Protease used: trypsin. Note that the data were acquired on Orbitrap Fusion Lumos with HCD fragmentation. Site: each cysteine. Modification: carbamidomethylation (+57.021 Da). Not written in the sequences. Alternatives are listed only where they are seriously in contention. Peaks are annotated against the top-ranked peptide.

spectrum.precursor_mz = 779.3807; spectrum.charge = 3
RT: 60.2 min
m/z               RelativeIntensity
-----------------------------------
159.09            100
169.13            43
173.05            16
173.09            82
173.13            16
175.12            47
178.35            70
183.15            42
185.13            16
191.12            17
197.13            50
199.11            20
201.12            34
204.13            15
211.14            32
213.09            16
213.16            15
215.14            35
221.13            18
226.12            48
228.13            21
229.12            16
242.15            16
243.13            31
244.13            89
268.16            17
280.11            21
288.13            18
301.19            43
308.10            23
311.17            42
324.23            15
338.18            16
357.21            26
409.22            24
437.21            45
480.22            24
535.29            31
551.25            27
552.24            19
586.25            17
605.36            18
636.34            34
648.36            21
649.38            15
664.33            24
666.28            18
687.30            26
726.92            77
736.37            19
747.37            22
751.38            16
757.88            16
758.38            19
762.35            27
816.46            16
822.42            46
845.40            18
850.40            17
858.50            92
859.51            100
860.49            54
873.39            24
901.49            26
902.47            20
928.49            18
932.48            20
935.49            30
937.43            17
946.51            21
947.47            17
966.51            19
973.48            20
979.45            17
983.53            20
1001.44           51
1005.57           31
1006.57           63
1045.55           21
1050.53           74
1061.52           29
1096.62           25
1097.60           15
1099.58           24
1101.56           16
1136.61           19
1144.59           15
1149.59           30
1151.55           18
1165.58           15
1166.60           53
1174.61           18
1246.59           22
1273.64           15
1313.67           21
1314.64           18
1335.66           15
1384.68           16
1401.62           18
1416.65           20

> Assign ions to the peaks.
175.12 (y1) | 338.18 (y2) | 636.34 (y5) | 822.42 (y6) | 935.49 (y7) | 1050.53 (y8) | 1149.59 (y9) | 1335.66 (y10) | 586.25 (b5) | 687.30 (b6) | 873.39 (b7) | 1001.44 (b8) | 1401.62 (b11) | 159.09 (immonium W)

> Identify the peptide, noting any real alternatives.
{"NREEGTWQWVDIWNALYR": 0.99}
Likely interfering peptide: TAAFCFPIISGIMK (2+, m/z 778.41): 173.09 (b2) | 244.13 (b3) | 535.29 (y5) | 648.36 (y6) | 858.50 (y8) | 1005.57 (y9)